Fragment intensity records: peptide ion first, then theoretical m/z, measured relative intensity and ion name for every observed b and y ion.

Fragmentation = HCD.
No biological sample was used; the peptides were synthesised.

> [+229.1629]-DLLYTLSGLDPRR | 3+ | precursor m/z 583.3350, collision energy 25
175.119 50 y1
214.640 999 y3^2
272.154 10 y4^2
357.206 10 y6^2
400.722 20 y7^2
428.273 40 y3
457.264 10 y8^2
543.300 20 y4
571.365 30 b3
702.404 10 y12^2
713.405 20 y6
734.429 40 b4
787.443 60 b12^2
800.437 30 y7
835.476 40 b5
948.560 20 b6
1035.592 10 b7
1092.614 20 b8
1320.725 330 b10

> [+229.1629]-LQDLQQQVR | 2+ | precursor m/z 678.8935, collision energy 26
175.119 270 y1
274.187 30 y2
343.254 290 b1
402.246 30 y3
471.313 140 b2
530.305 70 y4
586.340 999 b3
658.363 90 y5
699.424 180 b4
771.447 999 y6
827.482 280 b5
886.474 170 y7
955.541 170 b6
1014.533 430 y8
1083.600 190 b7
1182.668 230 b8

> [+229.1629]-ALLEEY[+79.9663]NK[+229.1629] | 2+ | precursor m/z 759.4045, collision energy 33
301.207 819 b1
376.276 569 y1
414.291 999 b2
490.319 140 y2
527.375 699 b3
656.418 509 b4
733.348 260 y3
785.461 360 b5
862.391 310 y4
991.434 180 y5
1028.490 130 b6
1104.518 500 y6
1142.533 140 b7
1217.602 400 y7

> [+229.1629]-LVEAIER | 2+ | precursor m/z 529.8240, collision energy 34
175.119 999 y1
304.162 40 y2
343.254 290 b1
417.246 20 y3
442.323 180 b2
488.283 370 y4
571.365 480 b3
617.325 140 y5
642.402 859 b4
716.394 370 y6
755.486 519 b5
884.529 490 b6